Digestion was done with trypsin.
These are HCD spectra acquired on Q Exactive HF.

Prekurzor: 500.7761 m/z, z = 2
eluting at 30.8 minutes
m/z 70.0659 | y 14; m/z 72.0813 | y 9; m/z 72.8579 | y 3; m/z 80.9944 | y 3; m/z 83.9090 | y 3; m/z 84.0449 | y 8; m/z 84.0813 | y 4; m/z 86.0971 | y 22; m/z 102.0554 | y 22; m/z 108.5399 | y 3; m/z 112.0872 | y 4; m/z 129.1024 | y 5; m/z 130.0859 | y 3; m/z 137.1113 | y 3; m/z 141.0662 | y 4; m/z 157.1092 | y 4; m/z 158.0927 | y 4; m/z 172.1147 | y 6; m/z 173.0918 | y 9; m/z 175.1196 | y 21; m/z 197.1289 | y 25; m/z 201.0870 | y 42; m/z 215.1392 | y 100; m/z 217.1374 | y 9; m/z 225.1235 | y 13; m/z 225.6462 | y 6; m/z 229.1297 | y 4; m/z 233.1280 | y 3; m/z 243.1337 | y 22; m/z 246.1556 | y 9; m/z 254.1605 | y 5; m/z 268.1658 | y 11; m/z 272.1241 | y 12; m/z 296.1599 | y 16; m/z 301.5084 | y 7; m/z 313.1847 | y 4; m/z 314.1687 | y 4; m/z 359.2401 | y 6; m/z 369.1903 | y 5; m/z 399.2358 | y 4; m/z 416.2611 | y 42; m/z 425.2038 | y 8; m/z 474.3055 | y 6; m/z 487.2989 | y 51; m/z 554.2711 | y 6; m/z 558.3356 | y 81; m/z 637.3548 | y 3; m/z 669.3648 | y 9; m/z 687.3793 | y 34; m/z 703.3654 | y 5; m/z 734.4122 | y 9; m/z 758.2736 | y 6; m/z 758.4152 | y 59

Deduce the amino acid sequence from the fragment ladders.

The neutral mass calculated from the precursor m/z 500.7761 and charge 2+ is 999.538 Da.

y series read C-terminus first; origin at water plus a proton (19.018):
y1 175.1196: +156.1018 = R
y2 246.1556: +71.0360 = A
y3 359.2401: +113.0845 = L/I
y4 416.2611: +57.0210 = G
y5 487.2989: +71.0378 = A
y6 558.3356: +71.0367 = A
y7 687.3793: +129.0437 = E
y8 758.4152: +71.0359 = A
Mass difference, last y ion to MH+: 242.13 = a gap consistent with E + L/I, or K + N

With a proton (1.007) as the starting point, the b ladder from the N-terminus reads:
b2 243.1337: +242.1264 = a gap consistent with E + L/I, or K + N
b3 314.1687: +71.0350 = A

Partial sequence: [242.1264]AEAAGLAR. Read L as L or I.

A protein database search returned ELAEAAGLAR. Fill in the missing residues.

Gap 242.1264 -> EL (242.127)
The whole peptide comes to 999.535 Da, against 999.538 measured.

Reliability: high, 99%
Fragment matches: a2 at 215.1392, y6 at 558.3356, y8 at 758.4152, y5 at 487.2989, y4 at 416.2611, int AE at 201.0870, y7 at 687.3793, b2 at 243.1337, imm. L/I at 86.0971, a1 at 102.0554, y1 at 175.1196, b3-18 at 296.1599, b2-18 at 225.1235, int AEA at 272.1241, y2 at 246.1556, int AE-28 at 173.0918, y7-18 at 669.3648, imm. E-18 at 84.0449, b4-18 at 425.2038, y3 at 359.2401, y2-17 at 229.1297, b3 at 314.1687, imm. R-17 at 112.0872, y1-17 at 158.0927, y1-18 at 157.1092, int AAGL at 313.1847, y4-17 at 399.2358